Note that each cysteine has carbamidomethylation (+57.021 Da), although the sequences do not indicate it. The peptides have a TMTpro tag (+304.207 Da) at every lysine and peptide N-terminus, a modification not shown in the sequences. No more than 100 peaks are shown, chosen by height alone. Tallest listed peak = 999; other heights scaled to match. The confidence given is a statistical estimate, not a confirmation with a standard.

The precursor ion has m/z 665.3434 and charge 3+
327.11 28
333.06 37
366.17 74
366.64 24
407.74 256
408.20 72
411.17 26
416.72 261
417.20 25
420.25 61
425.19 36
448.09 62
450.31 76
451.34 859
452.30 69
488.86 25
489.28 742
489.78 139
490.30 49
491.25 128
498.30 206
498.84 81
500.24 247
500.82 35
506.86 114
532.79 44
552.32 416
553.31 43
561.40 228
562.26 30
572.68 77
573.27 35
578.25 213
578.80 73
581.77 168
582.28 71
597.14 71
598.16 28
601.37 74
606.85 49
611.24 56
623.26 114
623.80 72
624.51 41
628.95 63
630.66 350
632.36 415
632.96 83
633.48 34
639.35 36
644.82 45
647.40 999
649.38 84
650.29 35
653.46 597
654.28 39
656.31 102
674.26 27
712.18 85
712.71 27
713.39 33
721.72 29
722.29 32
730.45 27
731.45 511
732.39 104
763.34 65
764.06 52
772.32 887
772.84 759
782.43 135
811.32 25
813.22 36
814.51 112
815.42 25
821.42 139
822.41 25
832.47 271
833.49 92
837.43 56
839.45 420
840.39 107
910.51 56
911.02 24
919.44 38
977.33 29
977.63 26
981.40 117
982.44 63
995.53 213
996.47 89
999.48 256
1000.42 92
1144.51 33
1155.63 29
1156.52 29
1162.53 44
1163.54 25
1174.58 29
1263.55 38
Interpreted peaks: y1 +K at 451.34, y2 +T at 552.32, y4 +DD at 782.43, y5 +G at 839.45, y6 +C at 999.48, y6²⁺ at 500.24, y7 +Y at 1162.53, y7²⁺ at 581.77, y8 +T at 1263.55, b4 at 561.40, b6 +AV at 731.45, b7 +T at 832.47, b7²⁺ at 416.72, b8 +Y at 995.53, b8²⁺ at 498.30, b9 +C at 1155.63, b9²⁺ at 578.25, b10²⁺ +G at 606.85, b13²⁺ +DDT at 772.32, y3-H2O at 649.38, y5-H2O at 821.42, y6-H2O at 981.40, y8-H2O²⁺ at 623.26, b7-H2O at 814.51, b7-H2O²⁺ at 407.74, b8-H2O²⁺ at 489.28, b5 or y8²⁺ at 632.36, y1 13C at 452.30, y2 13C at 553.31, b4 13C at 562.26, y3-H2O 13C at 650.29, b6 13C at 732.39, b7-H2O 13C at 815.42, b7 13C at 833.49, y5 13C at 840.39, b8 13C at 996.47, y6 13C at 1000.42, y7 13C at 1163.54
Rank 1: GGAAAVTYCGDDTK, secure, 99%
Modifications: only the fixed ones
Chemical formula: C72[13C]14H138N18[15N]4O29S
Calculated monoisotopic mass: 1993.0072 Da
Bonds covered: 8 of 13

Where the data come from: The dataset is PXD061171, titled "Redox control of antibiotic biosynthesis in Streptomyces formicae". This one is from Streptomyces formicae. Recorded for this sample: material: whole-cell biomass; medium: SFM agar; time: 5 days growth. Proteins were proteolysed with trypsin. These are CID spectra acquired on Orbitrap Eclipse. Fragment tolerance: 0.5 m/z.